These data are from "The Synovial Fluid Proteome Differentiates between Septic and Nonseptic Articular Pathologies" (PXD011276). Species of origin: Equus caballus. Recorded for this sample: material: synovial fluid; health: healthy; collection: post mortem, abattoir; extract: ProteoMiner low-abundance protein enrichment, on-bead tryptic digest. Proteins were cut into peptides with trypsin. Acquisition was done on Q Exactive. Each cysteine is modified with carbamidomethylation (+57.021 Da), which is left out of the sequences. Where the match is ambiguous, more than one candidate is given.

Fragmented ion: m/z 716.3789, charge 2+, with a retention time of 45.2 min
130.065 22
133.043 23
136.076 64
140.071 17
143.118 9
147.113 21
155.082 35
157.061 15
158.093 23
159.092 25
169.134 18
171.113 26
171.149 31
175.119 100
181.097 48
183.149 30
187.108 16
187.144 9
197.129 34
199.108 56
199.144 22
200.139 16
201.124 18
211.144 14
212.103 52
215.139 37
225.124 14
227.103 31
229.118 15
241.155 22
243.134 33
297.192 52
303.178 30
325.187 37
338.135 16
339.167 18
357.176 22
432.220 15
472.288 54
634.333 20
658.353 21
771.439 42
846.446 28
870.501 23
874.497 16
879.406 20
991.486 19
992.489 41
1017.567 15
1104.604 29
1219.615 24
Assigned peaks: {"y(1)": 175.119, "y(4)": 472.288, "y(6)": 658.353, "y(7)": 771.439, "y(8)": 870.501, "y(9)": 1017.567, "y(10)": 1104.604, "b(2)": 199.108, "y(1)-NH3": 158.093, "b(2)-H2O": 181.097, "a(2)": 171.113}
Sequences that fit: {"TPESFVLADTPVR": "firm"}
Mods: none | Explained intensity: 30% | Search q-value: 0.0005 | Protein match: Tyrosine-protein phosphatase non-receptor type 12 (PTPN12, A0A3Q2HB13) | Protein's organism: Equus caballus | Observed mass: 1430.743 Da